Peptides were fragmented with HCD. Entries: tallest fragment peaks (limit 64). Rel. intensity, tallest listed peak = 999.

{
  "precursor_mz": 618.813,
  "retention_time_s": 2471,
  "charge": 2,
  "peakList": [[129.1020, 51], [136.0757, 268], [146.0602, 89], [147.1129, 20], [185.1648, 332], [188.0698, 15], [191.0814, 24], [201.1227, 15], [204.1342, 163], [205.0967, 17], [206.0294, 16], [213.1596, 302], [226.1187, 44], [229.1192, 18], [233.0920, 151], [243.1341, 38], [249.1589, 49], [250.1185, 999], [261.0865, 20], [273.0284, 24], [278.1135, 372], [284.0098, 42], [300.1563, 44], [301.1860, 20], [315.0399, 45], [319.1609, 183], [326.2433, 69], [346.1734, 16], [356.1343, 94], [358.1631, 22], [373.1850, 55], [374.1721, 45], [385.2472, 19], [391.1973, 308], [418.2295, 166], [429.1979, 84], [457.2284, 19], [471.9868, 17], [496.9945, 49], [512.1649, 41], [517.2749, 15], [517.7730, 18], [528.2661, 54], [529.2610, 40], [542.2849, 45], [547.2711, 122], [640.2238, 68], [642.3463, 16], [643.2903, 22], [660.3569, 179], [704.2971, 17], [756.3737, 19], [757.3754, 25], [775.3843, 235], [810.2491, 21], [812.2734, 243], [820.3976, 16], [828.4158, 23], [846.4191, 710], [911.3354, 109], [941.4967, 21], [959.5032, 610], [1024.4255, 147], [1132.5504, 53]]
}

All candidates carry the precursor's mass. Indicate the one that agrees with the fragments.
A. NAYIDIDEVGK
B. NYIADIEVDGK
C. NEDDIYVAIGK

(B)
Looking at matched b and y ions, we get 5 for A, 11 for B and 2 for C.

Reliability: 0.90
Peak labels:
* 250.1185 = a2
* 846.4191 = y8
* 959.5032 = y9
* 278.1135 = b2
* 391.1973 = b3
* 136.0757 = immonium Y
* 775.3843 = y7
* 319.1609 = y3
* 660.3569 = y6
* 418.2295 = y4
* 204.1342 = y2
* 547.2711 = y5
* 429.1979 = internal-ADIE
* 373.1850 = b3-H2O
* 129.1020 = y1-H2O
* 374.1721 = b3-NH3
* 300.1563 = internal-IAD
* 529.2610 = y5-H2O
* 243.1341 = internal-IE
* 757.3754 = y7-H2O
* 828.4158 = y8-H2O
* 358.1631 = internal-DIE
* 941.4967 = y9-H2O
* 261.0865 = b2-NH3
* 147.1129 = y1
* 457.2284 = internal-DIEV
* 229.1192 = internal-DI
* 642.3463 = y6-H2O
* 201.1227 = internal-DI-CO